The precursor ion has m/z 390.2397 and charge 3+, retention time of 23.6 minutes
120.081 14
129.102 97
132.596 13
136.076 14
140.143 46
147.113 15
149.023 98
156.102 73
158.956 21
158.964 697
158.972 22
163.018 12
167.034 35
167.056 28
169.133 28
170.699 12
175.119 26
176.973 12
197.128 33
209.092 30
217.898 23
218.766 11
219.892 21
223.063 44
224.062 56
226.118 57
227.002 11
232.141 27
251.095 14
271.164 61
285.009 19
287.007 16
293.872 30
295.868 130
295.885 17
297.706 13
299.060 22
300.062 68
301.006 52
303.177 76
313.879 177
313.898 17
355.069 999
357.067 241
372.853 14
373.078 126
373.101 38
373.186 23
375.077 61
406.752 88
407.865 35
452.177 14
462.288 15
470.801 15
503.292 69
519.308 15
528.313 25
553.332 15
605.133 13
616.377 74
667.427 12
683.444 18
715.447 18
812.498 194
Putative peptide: IDKPVLK(lac)AGR
Estimated confidence: toss-up
Measured neutral mass: 1167.697 Da
Fragment annotation:
175.119: y(1)
232.141: y(2)
303.177: y(3)
406.752: y(7)++
462.288: y(8)-NH3++
470.801: y(8)++
503.292: y(4)
519.308: y(9)-H2O++
528.313: y(9)++
553.332: b(5)
616.377: y(5)
715.447: y(6)
812.498: y(7)

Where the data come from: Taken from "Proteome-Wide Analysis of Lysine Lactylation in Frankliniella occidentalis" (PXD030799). Biological source: Frankliniella sp. BIOUG14947-G11. Digestion: trypsin. Instrument: Q Exactive HF; fragmentation: HCD.